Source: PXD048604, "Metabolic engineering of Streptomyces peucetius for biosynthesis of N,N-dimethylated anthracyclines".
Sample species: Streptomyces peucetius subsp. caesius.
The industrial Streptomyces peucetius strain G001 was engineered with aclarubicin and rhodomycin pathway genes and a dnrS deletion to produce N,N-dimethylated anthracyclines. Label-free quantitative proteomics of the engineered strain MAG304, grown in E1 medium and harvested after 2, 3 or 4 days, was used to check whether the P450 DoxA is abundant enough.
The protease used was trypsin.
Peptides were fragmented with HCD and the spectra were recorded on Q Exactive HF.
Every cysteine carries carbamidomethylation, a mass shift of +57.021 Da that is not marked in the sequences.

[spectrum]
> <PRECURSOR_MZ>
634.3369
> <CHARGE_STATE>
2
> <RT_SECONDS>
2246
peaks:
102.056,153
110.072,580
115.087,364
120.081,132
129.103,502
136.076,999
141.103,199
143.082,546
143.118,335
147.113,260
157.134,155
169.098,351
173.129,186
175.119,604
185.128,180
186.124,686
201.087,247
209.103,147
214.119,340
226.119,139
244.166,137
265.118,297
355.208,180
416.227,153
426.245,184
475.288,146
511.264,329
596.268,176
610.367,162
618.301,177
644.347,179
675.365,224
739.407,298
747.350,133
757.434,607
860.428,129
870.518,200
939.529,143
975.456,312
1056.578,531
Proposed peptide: AAADSLEALAHAK
Est. probability: 0.99
Chemical formula: C54H90N16O19; Monoisotopic mass: 1266.6568 Da; Precursor error: +1.9 ppm; Source protein: Phenylalanine--tRNA ligase alpha subunit (pheS, A0ABY6I2P5); Position in protein: 33-45; Observed mass: 1266.659 Da; Cleavage: one end was not made by the enzyme; Residues whose order the peaks leave open: S5-L6, A8-L9, H11-A12
Fragment ions: 147.113: y1 | 355.208: y3 | 426.245: y4 | 610.367: y6 | 739.407: y7 | 939.529: y9 | 143.082: b2 | 214.119: b3 | 129.103: y1-H2O | 115.087: a2 | 186.124: a3 | 102.056: immonium E | 110.072: immonium H